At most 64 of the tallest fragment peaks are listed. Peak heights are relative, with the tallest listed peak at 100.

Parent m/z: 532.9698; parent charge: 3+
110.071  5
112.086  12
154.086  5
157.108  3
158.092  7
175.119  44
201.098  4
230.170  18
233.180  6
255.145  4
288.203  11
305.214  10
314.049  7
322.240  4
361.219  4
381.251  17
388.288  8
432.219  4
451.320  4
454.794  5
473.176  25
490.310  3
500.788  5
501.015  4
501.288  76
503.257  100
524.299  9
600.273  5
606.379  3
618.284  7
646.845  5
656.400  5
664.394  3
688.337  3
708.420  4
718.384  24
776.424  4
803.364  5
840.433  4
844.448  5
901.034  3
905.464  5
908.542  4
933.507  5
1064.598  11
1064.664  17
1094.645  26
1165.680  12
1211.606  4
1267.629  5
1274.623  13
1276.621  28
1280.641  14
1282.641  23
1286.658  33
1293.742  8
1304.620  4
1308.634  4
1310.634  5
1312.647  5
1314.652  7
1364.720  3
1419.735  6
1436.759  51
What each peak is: R-NH3 immonium (112.09), y1-H2O (157.11), y1-NH3 (158.09), y1 (175.12), intact tag (305.21), y3 (432.22), b3++ (454.79), b4++ (490.31), y4 (503.26), y5-H2O (600.27), y5 (618.28), y7 (803.36), b5 (1094.65), b6 (1165.68), b7 (1293.74)
ID: (tmtpro)-GK(tmtpro)NAN(deam)AQER
Probability: 99%
Modifications: a TMTpro tag on the N-terminus, a TMTpro tag on K2 and deamidation on N5 | Chemical formula: C54[13C]14H115N17[15N]4O22 | Precursor error: -0.1 ppm | Bonds covered: 7 of 8 | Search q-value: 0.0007 | Protein: Villin-1 (Vil1, Q62468) | Order not fixed by the main ion series: G1-K2

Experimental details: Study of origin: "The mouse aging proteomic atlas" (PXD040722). Material from Mus musculus was analysed. Sample details: strain: C57BL/6J; genotype: wild type; mixed in run: ages 6, 15, 24 and 30 months. Digestion protease: trypsin. Measured on Orbitrap Fusion Lumos.